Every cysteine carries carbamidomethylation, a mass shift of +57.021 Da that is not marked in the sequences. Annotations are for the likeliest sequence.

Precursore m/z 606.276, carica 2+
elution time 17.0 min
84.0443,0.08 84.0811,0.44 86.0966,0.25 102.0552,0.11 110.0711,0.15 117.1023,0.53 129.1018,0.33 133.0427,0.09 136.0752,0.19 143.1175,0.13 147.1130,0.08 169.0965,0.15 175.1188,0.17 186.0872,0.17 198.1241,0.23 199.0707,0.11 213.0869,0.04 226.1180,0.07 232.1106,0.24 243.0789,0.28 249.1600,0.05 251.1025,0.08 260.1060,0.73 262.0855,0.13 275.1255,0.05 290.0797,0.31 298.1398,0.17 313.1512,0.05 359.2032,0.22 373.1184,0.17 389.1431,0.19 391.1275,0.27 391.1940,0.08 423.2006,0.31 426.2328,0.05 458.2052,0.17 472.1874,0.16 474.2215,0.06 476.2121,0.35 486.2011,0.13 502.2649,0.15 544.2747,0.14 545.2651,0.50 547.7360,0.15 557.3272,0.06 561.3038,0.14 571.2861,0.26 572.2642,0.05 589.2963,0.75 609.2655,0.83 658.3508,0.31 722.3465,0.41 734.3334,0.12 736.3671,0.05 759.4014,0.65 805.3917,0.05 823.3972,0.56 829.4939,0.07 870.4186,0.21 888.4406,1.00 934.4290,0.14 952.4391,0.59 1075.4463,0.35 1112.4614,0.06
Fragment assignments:
- 175.1188: y(1)+ +R
- 423.2006: y(3)+ +TM[+15.9949]
- 609.2655: y(5)+ +AD
- 722.3465: y(6)+ +I
- 823.3972: y(7)+ +T
- 952.4391: y(8)+ +E
- 1112.4614: y(9)+ +C
- 260.1060: b(2)+ +VC
- 359.2032: y(3)-CH4SO+
- 545.2651: y(5)-CH4SO+
- 658.3508: y(6)-CH4SO+
- 759.4014: y(7)-CH4SO+
- 805.3917: y(7)-H2O+
- 888.4406: y(8)-CH4SO+
- 934.4290: y(8)-H2O+
- 547.7360: y(9)-H2O++
- 472.1874: b(4)-H2O+
- 232.1106: a(2)+
- 373.1184: CET-H2O internal
- 391.1275: CET internal
- 84.0443: imm(E-H2O)
- 86.0966: imm(L/I)
- 102.0552: imm(E)
- 133.0427: imm(C(cam))
What it could be:
  VCETIADTM[+15.9949]R	99%
Chemical formula: C47H82N14O19S2 | Theoretical neutral mass: 1210.5322 Da | From protein: ubiquitinyl hydrolase 1 (SMACR_08750, A0A8S9A009) | Precursor neutral mass: 1210.537 Da

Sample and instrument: The biological source of the sample is Sordaria macrospora. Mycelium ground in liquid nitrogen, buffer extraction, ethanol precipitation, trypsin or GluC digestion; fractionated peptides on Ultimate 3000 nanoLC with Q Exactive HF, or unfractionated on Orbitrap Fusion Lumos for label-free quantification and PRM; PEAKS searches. Recorded for this sample: strain: R19027 (wild type); genotype: wild type; genome: PRJNA391581; material: mycelium; time: 7 days; medium: BMM liquid medium; method: trypsin digestion, pH 8. The digesting enzyme was trypsin.